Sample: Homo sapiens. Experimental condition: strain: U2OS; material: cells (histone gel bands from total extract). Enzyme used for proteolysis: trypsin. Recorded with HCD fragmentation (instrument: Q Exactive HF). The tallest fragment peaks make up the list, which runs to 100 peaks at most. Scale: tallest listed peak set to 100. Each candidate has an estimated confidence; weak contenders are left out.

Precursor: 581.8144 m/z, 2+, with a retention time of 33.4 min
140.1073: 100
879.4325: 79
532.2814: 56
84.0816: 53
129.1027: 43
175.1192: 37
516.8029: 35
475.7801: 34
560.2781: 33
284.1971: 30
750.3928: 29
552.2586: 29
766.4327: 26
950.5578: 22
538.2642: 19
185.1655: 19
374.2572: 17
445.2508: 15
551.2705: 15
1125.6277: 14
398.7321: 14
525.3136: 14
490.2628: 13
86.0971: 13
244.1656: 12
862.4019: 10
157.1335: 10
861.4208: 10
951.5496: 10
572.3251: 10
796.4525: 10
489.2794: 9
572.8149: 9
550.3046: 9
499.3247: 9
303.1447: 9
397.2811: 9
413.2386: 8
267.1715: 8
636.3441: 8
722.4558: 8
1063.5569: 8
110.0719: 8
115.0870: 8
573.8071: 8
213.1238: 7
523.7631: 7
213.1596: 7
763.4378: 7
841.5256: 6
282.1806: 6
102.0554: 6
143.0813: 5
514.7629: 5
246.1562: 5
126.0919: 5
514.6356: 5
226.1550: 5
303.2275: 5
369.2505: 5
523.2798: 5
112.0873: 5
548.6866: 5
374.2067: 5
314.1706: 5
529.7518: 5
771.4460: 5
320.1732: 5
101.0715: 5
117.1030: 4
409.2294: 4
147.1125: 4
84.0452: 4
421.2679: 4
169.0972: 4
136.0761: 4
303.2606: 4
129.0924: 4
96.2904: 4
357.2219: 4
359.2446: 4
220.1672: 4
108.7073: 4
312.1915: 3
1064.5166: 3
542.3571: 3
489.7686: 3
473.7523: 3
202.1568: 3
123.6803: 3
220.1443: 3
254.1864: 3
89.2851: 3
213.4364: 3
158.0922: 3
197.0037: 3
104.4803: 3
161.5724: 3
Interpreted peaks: 175.1192 is y1 +R; 246.1562 is y2 +A; 489.2794 is y4 +DK; 636.3441 is y5 +F; 750.3928 is y6 +N; 879.4325 is y7 +E; 1063.5569 is y8 +K(prop); 532.2814 is y8^2+; 284.1971 is b2 +VK(prop); 413.2386 is b3 +E; 158.0922 is y1-NH3; 357.2219 is y3-NH3; 861.4208 is y7-H2O; 862.4019 is y7-NH3; 523.2798 is y8-H2O^2+; 523.7631 is y8-NH3^2+; 267.1715 is b2-NH3; 572.8149 is parent-H2O^2+; 84.0452 is imm. E-H2O; 84.0816 is imm. K-NH3; 102.0554 is imm. E; 112.0873 is imm. R-NH3
Leading candidate: VK(prop)ENFDKAR
Reliability: fairly high
Modifications: propionylation on K2
Elemental formula: C51H83N15O16
Monoisotopic mass: 1161.6142 Da
Mass error: +0.0 ppm
Bond coverage: 7 of 8
Measured neutral mass: 1161.614 Da
Order not fixed by the main ion series: D6-K7